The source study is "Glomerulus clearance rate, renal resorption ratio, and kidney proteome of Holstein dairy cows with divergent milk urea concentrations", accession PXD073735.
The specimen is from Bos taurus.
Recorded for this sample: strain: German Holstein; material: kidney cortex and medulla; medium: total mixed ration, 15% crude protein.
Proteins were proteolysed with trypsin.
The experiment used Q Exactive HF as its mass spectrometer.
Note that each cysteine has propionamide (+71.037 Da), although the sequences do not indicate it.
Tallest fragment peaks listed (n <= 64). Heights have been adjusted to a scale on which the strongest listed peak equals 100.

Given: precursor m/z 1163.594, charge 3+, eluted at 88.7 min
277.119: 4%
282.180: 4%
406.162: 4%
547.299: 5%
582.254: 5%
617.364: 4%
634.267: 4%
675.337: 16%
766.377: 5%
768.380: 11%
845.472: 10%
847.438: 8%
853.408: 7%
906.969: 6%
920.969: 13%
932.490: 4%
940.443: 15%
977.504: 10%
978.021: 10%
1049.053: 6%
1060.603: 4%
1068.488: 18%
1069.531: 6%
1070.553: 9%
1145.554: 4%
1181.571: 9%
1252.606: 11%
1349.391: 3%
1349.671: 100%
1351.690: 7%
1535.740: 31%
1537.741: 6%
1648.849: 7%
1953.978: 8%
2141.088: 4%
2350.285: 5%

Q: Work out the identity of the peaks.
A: 582.25 [y4], 766.38 [y6 +AL], 853.41 [y7 +S], 940.44 [y8 +S], 1068.49 [y9 +Q], 1181.57 [y10 +I], 1252.61 [y11 +A], 1349.67 [y12 +P], 675.34 [y12^2], 1535.74 [y13 +W], 768.38 [y13^2], 1648.85 [y14 +I], 617.36 [b5], 845.47 [b7 +DI], 932.49 [b8 +S], 1060.60 [b9 +K], 847.44 [b14^2], 920.97 [b15^2 +F], 977.50 [b16^2 +I], 1070.55 [b17^2 +W], 277.12 [int EF], 282.18 [int PAI], 406.16 [int EEF]

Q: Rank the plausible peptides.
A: KVFIEDISKEFVEEFIWPAIQSSALYEDR - 99%

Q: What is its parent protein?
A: Argininosuccinate synthase (ASS1, P14568), residues 58 to 86.

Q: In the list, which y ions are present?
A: y4, y6, y7, y8, y9, y10, y11, y12, y13 and y14.

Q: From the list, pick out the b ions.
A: b5, b7, b8, b9, b14, b15, b16 and b17.

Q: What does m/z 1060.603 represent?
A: Assignment for m/z 1060.603: b9, i.e. the first 9 residues (KVFIEDISK), charge 1+.